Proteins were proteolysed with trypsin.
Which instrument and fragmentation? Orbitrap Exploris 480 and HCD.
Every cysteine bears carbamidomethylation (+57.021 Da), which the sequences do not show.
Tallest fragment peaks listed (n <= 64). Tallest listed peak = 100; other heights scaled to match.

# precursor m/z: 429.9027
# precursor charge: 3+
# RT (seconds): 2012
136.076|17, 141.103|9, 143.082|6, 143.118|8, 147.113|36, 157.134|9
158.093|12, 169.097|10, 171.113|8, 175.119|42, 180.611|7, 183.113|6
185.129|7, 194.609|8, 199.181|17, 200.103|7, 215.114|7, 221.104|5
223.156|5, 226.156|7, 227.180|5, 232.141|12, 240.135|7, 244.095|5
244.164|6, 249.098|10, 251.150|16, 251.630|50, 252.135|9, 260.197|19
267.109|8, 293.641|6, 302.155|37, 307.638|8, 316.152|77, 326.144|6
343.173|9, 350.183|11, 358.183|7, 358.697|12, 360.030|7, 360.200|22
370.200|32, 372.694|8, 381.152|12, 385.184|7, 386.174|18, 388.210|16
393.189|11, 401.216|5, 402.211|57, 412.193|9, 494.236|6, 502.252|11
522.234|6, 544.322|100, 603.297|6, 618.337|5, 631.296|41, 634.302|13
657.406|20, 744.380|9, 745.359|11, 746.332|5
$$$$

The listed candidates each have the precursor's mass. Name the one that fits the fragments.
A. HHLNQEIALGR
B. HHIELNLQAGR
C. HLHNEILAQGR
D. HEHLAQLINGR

Answer: C

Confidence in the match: 0.99
Matched peaks: 175.12 = y1, 232.14 = y2, 360.20 = y3, 544.32 = y5, 657.41 = y6, 251.15 = b2, 388.21 = b3, 194.61 = b3++, 502.25 = b4, 251.63 = b4++, 631.30 = b5, 316.15 = b5++, 744.38 = b6, 372.69 = b6++, 158.09 = y1-NH3, 215.11 = y2-NH3, 343.17 = y3-NH3, 370.20 = b3-H2O, 307.64 = b5-NH3++, 223.16 = a2, 603.30 = a5, 157.13 = int. LA-CO, 185.13 = int. LA, 200.10 = int. AQ, 244.10 = int. NE, 381.15 = int. HNE, 494.24 = int. LHNE